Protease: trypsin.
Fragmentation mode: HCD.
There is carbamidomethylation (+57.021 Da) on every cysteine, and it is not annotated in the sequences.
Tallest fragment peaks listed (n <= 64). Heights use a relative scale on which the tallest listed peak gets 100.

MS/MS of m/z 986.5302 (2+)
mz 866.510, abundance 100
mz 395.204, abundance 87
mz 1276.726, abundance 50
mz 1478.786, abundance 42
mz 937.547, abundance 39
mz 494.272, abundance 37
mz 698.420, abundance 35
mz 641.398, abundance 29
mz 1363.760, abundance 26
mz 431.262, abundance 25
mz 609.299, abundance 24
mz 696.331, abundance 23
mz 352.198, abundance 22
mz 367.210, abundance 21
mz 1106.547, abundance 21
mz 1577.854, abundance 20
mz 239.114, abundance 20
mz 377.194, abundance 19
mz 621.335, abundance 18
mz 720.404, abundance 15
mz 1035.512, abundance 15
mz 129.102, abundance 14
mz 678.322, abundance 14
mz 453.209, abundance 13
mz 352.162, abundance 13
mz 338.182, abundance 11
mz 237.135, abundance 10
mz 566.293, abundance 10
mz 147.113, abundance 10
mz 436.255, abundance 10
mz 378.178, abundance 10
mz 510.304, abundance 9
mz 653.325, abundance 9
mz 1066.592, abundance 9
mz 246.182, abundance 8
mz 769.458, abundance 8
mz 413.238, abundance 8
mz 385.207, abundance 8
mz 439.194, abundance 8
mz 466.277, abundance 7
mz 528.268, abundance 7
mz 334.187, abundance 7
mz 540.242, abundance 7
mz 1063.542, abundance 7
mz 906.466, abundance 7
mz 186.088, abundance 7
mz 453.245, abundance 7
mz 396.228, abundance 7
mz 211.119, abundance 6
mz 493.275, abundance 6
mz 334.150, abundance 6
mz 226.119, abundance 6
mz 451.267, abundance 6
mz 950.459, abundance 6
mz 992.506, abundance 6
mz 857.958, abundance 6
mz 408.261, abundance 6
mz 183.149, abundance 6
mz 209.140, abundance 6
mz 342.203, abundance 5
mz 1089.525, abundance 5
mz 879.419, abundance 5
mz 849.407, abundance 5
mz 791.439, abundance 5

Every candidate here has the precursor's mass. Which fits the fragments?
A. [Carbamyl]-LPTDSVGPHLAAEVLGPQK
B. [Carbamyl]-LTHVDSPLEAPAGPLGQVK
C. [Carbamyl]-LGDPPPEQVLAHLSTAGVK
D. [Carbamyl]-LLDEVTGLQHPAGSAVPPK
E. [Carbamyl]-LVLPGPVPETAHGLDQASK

Answer B: [Carbamyl]-LTHVDSPLEAPAGPLGQVK. The matched b and y ions number 3 for A, 21 for B, 2 for C, 2 for D and 1 for E.

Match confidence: 99%
What each peak is:
147.113: y1
246.182: y2
431.262: y4
641.398: y6
698.420: y7
769.458: y8
866.510: y9
937.547: y10
1066.592: y11
1276.726: y13
1363.760: y14
1478.786: y15
1577.854: y16
857.958: y17(2+)
395.204: b3
494.272: b4
609.299: b5
696.331: b6
906.466: b8
1035.512: b9
1106.547: b10
377.194: b3-H2O
678.322: b6-H2O
129.102: a1
367.210: a3
466.277: a4
186.088: int(GQ)
209.140: int(HV-CO)
211.119: int(TH-CO)
226.119: int(PAG)
237.135: int(HV)
239.114: int(TH)
338.182: int(THV)
352.162: int(HVD)
436.255: int(PAGPL)
439.194: int(HVDS)
453.209: int(THVD)
493.275: int(PAGPLG)